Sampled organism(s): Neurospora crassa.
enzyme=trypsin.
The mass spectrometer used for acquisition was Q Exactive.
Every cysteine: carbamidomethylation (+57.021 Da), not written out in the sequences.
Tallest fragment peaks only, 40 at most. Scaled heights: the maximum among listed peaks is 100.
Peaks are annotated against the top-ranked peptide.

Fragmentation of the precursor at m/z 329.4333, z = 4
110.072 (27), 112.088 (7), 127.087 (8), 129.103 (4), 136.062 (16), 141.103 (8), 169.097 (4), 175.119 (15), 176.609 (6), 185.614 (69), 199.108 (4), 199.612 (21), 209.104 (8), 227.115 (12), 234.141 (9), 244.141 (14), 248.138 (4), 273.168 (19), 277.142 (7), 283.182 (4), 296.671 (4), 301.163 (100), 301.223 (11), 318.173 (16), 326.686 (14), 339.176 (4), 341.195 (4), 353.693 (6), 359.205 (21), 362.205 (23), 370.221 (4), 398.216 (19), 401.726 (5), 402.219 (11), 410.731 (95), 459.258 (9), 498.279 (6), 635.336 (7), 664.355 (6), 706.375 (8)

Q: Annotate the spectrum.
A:
- 175.12: y1 +R
- 359.21: y3 +PS
- 326.69: y5++ +HR
- 362.21: y6++ +A
- 410.73: y7++ +P
- 459.26: y8++ +P
- 244.14: b2 +SR
- 301.16: b3 +G
- 398.22: b4 +P
- 199.61: b4++
- 248.14: b5++ +P
- 341.20: y3-H2O
- 498.28: y4-NH3
- 635.34: y5-NH3
- 318.17: y5-NH3++
- 706.38: y6-NH3
- 353.69: y6-NH3++
- 401.73: y7-H2O++
- 402.22: y7-NH3++
- 227.12: b2-NH3
- 273.17: a3
- 370.22: a4
- 141.10: internal-PA-CO
- 169.10: internal-PA
- 209.10: internal-AH
- 110.07: immonium H
- 112.09: immonium R-NH3

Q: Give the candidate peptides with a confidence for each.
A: SRGPPPAHRPSR 99%

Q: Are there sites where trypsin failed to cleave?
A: 1, C-terminal to R2.

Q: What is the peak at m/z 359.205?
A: Peak at m/z 359.205, assigned y3: the last 3 residues (PSR), charge 1+.

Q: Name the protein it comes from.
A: Pal1-domain-containing protein (NCU00687, Q7SHW7), residues 125 to 136.